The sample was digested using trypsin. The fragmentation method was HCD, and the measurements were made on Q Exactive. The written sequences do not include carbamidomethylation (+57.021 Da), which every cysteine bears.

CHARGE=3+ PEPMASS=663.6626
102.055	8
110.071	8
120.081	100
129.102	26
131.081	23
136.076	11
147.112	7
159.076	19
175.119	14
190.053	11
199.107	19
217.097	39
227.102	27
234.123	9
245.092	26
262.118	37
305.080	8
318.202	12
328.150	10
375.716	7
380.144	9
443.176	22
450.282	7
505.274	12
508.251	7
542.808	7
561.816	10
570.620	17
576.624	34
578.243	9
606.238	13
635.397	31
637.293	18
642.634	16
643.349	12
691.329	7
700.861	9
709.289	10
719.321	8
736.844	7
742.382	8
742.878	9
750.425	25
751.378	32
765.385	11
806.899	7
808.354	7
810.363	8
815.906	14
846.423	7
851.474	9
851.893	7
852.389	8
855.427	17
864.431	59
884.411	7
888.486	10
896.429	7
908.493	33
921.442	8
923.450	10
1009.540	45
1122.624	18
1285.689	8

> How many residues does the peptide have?
It contains 17 residues.

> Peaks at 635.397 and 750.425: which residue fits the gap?
Measured gap 115.028 versus residue mass 115.027: a match to aspartate (D).

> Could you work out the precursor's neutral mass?
The expression (m/z − 1.00728) × 3 evaluates to 1987.966 Da.

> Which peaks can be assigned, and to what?
y_1 +R 175.119, y_3 +KF 450.282, y_5 +GK 635.397, y_5 2+ 318.202, y_6 +D 750.425, y_6 2+ 375.716, y_7 +T 851.474, y_8 +G 908.493, y_9 +T 1009.540, y_9 2+ 505.274, y_10 +L 1122.624, y_10 2+ 561.816, y_11 +Y 1285.689, y_11 2+ 643.349, y_12 2+ +D 700.861, y_13 2+ +T 751.378, y_14 2+ +E 815.906, y_15 2+ +P 864.431, y_15 3+ 576.624, b_2 +FN 262.118, y_13-H2O 2+ 742.382, y_13-NH3 2+ 742.878, y_14-H2O 2+ 806.899, y_15-H2O 2+ 855.427, b_2-NH3 245.092, a_2 234.123, int(PE-CO) 199.107, int(PE) 227.102, int(PET) 328.150, int(TDY) 380.144, int(PETD) 443.176, int(PETDY) 606.238, int(PETDYL) 719.321, imm. E 102.055, imm. F 120.081, imm. Y 136.076

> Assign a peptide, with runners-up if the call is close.
FNPETDYLTGTDGKKFR (confidence 99%)
Likely interfering peptide: SAETEKEM[Oxidation]ATMKEEFGR, 3+, precursor 663.97. Ions: b_2 159.076, y_4 508.251, y_5 637.293, y_6 765.385, y_7 896.429